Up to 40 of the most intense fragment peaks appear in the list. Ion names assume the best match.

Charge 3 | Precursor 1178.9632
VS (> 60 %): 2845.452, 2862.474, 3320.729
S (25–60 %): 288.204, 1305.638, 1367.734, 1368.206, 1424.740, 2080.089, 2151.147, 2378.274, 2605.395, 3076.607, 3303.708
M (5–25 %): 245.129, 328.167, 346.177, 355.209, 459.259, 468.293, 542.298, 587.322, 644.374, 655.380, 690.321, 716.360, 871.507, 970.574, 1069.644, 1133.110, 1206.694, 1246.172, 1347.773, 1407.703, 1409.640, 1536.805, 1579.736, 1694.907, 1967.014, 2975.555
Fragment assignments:
y2 288.204
y6 644.374
y8 871.507
y9 970.574
y10 1069.644
y11 1206.694
y14 1536.805
y16 1694.907
y19 1967.014
y20 2080.089
y21 2151.147
y23 2378.274
y24++ 1246.172
y25 2605.395
y26++ 1367.734
y27 2862.474
y28 2975.555
y29 3076.607
y31 3320.729
b4 459.259
y27-NH3 2845.452
y31-NH3 3303.708
b5-H2O 542.298
b6-H2O 655.380
internal PF 245.129
internal TPF-H2O 328.167
internal TPF 346.177
internal PFTIQ 587.322
internal PFTIQE 716.360
ID: LTPFTIQENLNLALNSASAIGC(+57.02)HVVNIGALDLR
Estimated confidence: 99%
Matched intensity: 83%
Bond coverage: 19 of 32
Protein match: Plastin-3 (pls3, Q6DG81)
Protein positions: 184-216
Species: Danio rerio

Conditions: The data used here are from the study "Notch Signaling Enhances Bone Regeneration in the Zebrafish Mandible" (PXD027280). The analysed material came from Danio rerio. For digestion, trypsin was used. The peptides were measured on Q Exactive HF. Note that fragments of known charge are reported as if singly charged.